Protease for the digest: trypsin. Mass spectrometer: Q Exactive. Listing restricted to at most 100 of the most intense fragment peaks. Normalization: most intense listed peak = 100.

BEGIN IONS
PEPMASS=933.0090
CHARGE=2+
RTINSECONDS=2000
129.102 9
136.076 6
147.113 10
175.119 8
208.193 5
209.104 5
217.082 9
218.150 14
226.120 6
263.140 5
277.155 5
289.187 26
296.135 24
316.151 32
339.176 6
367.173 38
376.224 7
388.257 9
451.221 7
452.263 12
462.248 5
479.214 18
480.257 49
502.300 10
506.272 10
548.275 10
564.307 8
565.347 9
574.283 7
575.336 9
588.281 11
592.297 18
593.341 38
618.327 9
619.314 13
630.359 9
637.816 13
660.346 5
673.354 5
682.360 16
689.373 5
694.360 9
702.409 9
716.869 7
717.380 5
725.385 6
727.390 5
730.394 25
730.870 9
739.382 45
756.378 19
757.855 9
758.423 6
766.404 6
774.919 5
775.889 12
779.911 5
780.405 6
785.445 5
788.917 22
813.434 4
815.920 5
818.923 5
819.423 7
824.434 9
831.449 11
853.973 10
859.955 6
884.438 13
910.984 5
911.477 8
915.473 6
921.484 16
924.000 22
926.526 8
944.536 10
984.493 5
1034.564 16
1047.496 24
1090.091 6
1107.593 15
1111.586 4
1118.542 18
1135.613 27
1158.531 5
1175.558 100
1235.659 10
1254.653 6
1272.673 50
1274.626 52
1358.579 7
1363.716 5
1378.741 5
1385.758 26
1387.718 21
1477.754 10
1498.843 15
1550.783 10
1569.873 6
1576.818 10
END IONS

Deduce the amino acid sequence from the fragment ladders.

From precursor m/z 933.0090 and charge 2+, the neutral mass comes to 1864.003 Da.

y series | from C-terminus | start H2O + H+ (19.018):
y1 147.113: +128.095 = K
y2 218.150: +71.037 = A
y3 289.187: +71.037 = A
y4 388.257: +99.070 = V
y5 502.300: +114.043 = N
y6 630.359: +128.059 = Q
y7 758.423: +128.064 = Q
y8 921.484: +163.061 = Y
y9 1034.564: +113.080 = L/I
y10 1135.613: +101.049 = T
y11 1272.673: +137.060 = H
y12 1385.758: +113.085 = L/I
y13 1498.843: +113.085 = L/I
y14 1569.873: +71.030 = A
Delta (MH+ - last y): 295.14 = a gap of unknown composition

The b ions, taken from the N-terminus, build up from a proton (1.007):
b ion 296.135: +295.128 = a gap of unknown composition
b ion 367.173: +71.038 = A
b ion 480.257: +113.084 = L/I
b ion 593.341: +113.084 = L/I
b ion 730.394: +137.053 = H
b ion 831.449: +101.055 = T
b ion 944.536: +113.087 = L/I
b ion 1107.593: +163.057 = Y
b ion 1235.659: +128.066 = Q
b ion 1363.716: +128.057 = Q
b ion 1477.754: +114.038 = N
b ion 1576.818: +99.064 = V
MH+ less water exceeds the last b ion by 270.18, corresponding to a gap of unknown composition

Partial sequence: <gap 295.128>ALLHTLYQQNVAAK. Leu and Ile weigh the same, so both are written L.

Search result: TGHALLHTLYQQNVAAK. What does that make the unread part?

295.128: TGH, 295.128 by calculation
The peptide's calculated mass is 1863.996 Da.

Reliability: 99%
Matched peaks: 129.102 -> y1-H2O, 136.076 -> imm. Y, 147.113 -> y1, 209.104 -> internal-HA, 218.150 -> y2, 277.155 -> internal-LY, 289.187 -> y3, 296.135 -> b3, 339.176 -> a4, 367.173 -> b4, 388.257 -> y4, 452.263 -> a5, 462.248 -> b5-H2O, 480.257 -> b5, 502.300 -> y5, 565.347 -> a6, 575.336 -> b6-H2O, 593.341 -> b6, 618.327 -> b11^2, 630.359 -> y6, 673.354 -> b12-H2O^2, 682.360 -> b12^2, 702.409 -> a7, 730.394 -> b7, 730.870 -> b13-NH3^2, 739.382 -> b13^2, 758.423 -> y7, 779.911 -> b14-H2O^2, 780.405 -> b14-NH3^2, 785.445 -> y14^2, 788.917 -> b14^2, 813.434 -> b8-H2O, 815.920 -> b15-NH3^2, 824.434 -> b15^2, 831.449 -> b8, 853.973 -> y15^2, 859.955 -> b16^2, 921.484 -> y8, 924.000 -> precursor-H2O^2, 926.526 -> b9-H2O, 944.536 -> b9, 1034.564 -> y9, 1107.593 -> b10, 1135.613 -> y10, 1235.659 -> b11, 1254.653 -> y11-H2O, 1272.673 -> y11, 1363.716 -> b12, 1385.758 -> y12, 1477.754 -> b13, 1498.843 -> y13, 1569.873 -> y14, 1576.818 -> b14
Likely co-fragmented peptide: TDVYLIGGYQHASGTQR/2 at m/z 933.46, with 175.119 -> y1, 217.082 -> b2, 316.151 -> b3, 479.214 -> b4, 592.297 -> b5, 619.314 -> y6, 756.378 -> y7, 819.423 -> b8, 884.438 -> y8, 1047.496 -> y9, 1274.626 -> y12, 1387.718 -> y13, 1550.783 -> y14